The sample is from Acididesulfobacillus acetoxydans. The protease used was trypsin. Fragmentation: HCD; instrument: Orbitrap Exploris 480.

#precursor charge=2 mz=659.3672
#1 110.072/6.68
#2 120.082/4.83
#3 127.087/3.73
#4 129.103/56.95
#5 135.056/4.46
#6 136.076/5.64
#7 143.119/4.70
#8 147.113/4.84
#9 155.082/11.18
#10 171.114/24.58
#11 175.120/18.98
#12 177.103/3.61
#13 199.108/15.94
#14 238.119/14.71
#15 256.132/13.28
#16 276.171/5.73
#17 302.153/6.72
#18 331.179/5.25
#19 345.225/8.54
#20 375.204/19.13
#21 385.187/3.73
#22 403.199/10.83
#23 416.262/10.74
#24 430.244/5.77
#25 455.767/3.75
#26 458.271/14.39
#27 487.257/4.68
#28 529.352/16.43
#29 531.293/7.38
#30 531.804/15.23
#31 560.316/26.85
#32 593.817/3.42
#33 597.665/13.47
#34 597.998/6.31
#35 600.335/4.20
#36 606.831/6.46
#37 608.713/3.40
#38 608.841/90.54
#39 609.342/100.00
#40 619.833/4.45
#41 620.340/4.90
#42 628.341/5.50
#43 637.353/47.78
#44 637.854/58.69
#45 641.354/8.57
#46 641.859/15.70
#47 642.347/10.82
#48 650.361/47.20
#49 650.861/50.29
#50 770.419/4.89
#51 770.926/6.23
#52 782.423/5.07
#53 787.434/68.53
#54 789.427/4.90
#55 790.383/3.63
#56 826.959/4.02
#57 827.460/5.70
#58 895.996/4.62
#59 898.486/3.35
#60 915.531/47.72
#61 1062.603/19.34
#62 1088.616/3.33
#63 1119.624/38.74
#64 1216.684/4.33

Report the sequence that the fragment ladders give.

Precursor m/z 659.3672 at 2+ works out to 1316.720 Da neutral mass.

y ladder as read from the C-terminus, with water plus a proton (19.018) as the base:
y1 175.120: +156.102 = R
y3 345.225: +170.105 = maybe A + V, or G + L/I; order not shown
y4 416.262: +71.037 = A
y5 529.352: +113.090 = L/I
y7 787.434: +258.082 = maybe E + E
y8 915.531: +128.097 = K
y9 1062.603: +147.072 = F
y10 1119.624: +57.021 = G
y11 1216.684: +97.060 = P
From: last y ion; to: whole peptide (MH+); difference: 101.04 = T

b series, read from the N-terminus, beginning at a proton (1.007):
b2 199.108: +198.101 = maybe P + T; order not shown
b3 256.132: +57.024 = G
b4 403.199: +147.067 = F
b5 531.293: +128.094 = K

Result: TPGFK{258.082}LA{170.105}R, incomplete where a mass is shown. Each L may be isoleucine.

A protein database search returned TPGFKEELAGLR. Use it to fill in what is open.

- EE: calculated 258.085, observed 258.082
- GL: calculated 170.106, observed 170.105
The whole peptide comes to 1316.709 Da, against 1316.720 measured.

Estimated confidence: 0.99
Annotated peaks:
  175.12 y1
  345.23 y3
  416.26 y4
  529.35 y5
  787.43 y7
  915.53 y8
  458.27 y8^2
  1062.60 y9
  531.80 y9^2
  1119.62 y10
  560.32 y10^2
  1216.68 y11
  608.84 y11^2
  199.11 b2
  256.13 b3
  403.20 b4
  531.29 b5
  487.26 b9^2
  770.42 y7-NH3
  600.34 y11-NH3^2
  238.12 b3-H2O
  385.19 b4-H2O
  171.11 a2
  375.20 a4
  650.36 precursor-H2O^2
  650.86 precursor-NH3^2
  127.09 internal PG-CO
  155.08 internal PG
  276.17 internal FK
  302.15 internal PGF
  430.24 internal PGFK
  120.08 Imm-F
  609.34 y11^2 13C